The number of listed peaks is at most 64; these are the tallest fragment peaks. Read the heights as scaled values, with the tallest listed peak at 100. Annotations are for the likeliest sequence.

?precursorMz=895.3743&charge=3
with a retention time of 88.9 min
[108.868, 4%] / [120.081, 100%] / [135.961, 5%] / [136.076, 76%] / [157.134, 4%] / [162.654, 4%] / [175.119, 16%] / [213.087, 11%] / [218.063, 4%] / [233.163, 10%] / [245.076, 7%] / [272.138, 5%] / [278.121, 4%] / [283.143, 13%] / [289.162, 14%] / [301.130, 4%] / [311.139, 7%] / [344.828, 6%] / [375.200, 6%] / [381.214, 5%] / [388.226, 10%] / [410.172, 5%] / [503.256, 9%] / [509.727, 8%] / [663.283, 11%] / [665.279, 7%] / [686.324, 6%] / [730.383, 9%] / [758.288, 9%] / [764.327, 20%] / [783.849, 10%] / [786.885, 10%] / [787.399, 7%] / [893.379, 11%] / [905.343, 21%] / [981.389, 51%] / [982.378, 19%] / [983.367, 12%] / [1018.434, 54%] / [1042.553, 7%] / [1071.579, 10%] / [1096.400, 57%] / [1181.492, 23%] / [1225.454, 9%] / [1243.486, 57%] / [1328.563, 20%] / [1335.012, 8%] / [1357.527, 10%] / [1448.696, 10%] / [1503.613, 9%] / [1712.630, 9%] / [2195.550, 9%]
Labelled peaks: Imm-F (120.081); Imm-Y (136.076); y(1)+ (175.119); y(2)-NH3+ (272.138); internal YF-CO (283.143); y(2)+ (289.162); b(2)+ (301.130); internal YF (311.139); y(3)+ (388.226); y(4)+ (503.256); b(8)++ (509.727); y(5)+ (663.283); b(6)+ (758.288); y(6)+ (764.327); b(7)+ (905.343); y(8)+ (981.389); b(8)+ (1018.434); y(9)+ (1096.400); b(9)+ (1181.492); y(10)-H2O+ (1225.454); y(10)+ (1243.486); b(10)+ (1328.563); y(12)+ (1503.613)
Sequence: YHNNNDFIYFLFDGC(+57.02)TC(+57.02)DVNR 90%
Modified residues: carbamidomethylation on C15 and carbamidomethylation on C17
Monoisotopic mass: 2683.1220 Da
Mass error: -7.8 ppm
Share of listed intensity explained: 72%
Bond coverage: 15 of 20
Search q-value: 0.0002
Protein: AT18705p (NEST:bs17h08, Q9V3G9)
Position in protein: 109-129
Protein's organism: Drosophila melanogaster
Precursor neutral mass: 2683.101 Da
Residues whose order the peaks leave open: Y1-H2, N3-D6, G14-C15

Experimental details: The sample is from Drosophila melanogaster. The sample: strain: w1118; material: sperm from seminal vesicles; time: 7 days old; medium: cornmeal medium. Proteins were cut into peptides with trypsin. Spectra from Q Exactive.